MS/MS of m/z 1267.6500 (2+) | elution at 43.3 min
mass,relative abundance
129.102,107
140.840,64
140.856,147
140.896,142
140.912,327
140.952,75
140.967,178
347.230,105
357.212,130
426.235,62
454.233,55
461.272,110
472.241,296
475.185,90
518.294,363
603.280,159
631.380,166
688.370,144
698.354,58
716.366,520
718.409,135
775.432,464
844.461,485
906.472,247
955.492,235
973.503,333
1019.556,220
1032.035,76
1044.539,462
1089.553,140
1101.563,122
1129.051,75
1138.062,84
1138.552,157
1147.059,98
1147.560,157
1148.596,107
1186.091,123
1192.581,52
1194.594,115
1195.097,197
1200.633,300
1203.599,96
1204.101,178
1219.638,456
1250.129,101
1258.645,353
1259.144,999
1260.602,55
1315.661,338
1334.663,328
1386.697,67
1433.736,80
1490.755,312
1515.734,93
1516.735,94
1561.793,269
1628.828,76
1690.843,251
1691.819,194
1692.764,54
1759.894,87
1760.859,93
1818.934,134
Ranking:
* KLDDMLKEAGVDAELMGSLGNSIK: 99%
PTMs: none; Formula: C107H184N28O38S2; Calculated monoisotopic mass: 2533.2768 Da; Mass error: +3.4 ppm; Bonds covered: 23 of 23; From protein: Gliding motility-associated protein GldL (Celly_0758, F0RCB3); Species: Cellulophaga lytica; Stretches of unproven order: none
Annotated peaks:
ion	m/z
y3	347.230
y4	461.272
y5	518.294
y6	631.380
y7	718.409
y8	775.432
y9	906.472
y10	1019.556
y11	1148.596
y12	1219.638
y13	1334.663
y14	1433.736
y15	1490.755
y16	1561.793
y17	1690.843
y18	1818.934
y20++	1032.035
y21++	1089.553
y22++	1147.059
y23++	1203.599
b3	357.212
b4	472.241
b5	603.280
b6	716.366
b7	844.461
b8	973.503
b9	1044.539
b10	1101.563
b11	1200.633
b12	1315.661
b13	1386.697
b14	1515.734
b15	1628.828
b22++	1138.062
b23++	1194.594
y1-H2O	129.102
y22-NH3++	1138.552
y23-NH3++	1195.097
b4-H2O	454.233
b6-H2O	698.354
b8-H2O	955.492
b22-H2O++	1129.051
b23-NH3++	1186.091
a6	688.370
p-H2O++	1258.645
p-NH3++	1259.144
int(LDDM)	475.185
y22++ isotope	1147.560
y23++ isotope	1204.101
b14 isotope	1516.735

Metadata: Organisms in this study: Cellulophaga lytica and Pseudosulfitobacter pseudonitzschiae. Conditions of this sample: material: cells from agar colonies; medium: RMAR agar (1.2% agar). The peptides result from digestion with trypsin. Acquisition: HCD on Orbitrap Exploris 480.